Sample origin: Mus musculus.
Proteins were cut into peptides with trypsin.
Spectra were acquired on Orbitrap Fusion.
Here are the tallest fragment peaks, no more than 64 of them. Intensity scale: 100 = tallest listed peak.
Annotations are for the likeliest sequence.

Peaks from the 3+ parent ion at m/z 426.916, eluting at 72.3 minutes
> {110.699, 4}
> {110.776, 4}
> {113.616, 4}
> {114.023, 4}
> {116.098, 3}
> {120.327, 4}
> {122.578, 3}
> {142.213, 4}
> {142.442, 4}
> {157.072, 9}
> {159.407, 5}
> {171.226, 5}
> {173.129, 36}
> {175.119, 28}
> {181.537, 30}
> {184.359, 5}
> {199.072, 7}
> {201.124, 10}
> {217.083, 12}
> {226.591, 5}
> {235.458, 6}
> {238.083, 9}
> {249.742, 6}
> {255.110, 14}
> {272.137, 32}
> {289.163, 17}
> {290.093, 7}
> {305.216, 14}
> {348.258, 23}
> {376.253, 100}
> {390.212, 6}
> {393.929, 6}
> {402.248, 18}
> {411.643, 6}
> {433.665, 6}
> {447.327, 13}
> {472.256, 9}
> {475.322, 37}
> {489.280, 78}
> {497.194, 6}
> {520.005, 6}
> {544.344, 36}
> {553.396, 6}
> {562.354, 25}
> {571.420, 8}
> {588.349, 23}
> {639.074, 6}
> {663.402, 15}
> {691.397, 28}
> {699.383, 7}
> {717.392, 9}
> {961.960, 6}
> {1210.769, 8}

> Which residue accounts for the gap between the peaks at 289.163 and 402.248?
Delta = 113.085; match: leucine or isoleucine (L/I) (residue mass 113.084).

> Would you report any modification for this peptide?
Yes. To be listed: a TMTpro tag on the N-terminus.

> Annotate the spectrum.
175.12 is y(1); 289.16 is y(2); 402.25 is y(3); 489.28 is y(4); 588.35 is y(5); 717.39 is y(6); 376.25 is b(1); 475.32 is b(2); 562.35 is b(3); 691.40 is b(4); 272.14 is y(2)-NH3; 472.26 is y(4)-NH3; 699.38 is y(6)-H2O; 544.34 is b(3)-H2O; 348.26 is a(1); 447.33 is a(2); 663.40 is a(4); 173.13 is internal SI-CO; 199.07 is internal SE-H2O; 201.12 is internal SI; 217.08 is internal SE; 305.22 is tag ion

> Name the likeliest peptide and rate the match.
[+304.2071]-AVSEVSINR
P(correct): 99%

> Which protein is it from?
Disks large-associated protein 1 (Dlgap1, Q9D415), residues 416 to 424.

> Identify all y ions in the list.
y1, y2, y3, y4, y5 and y6.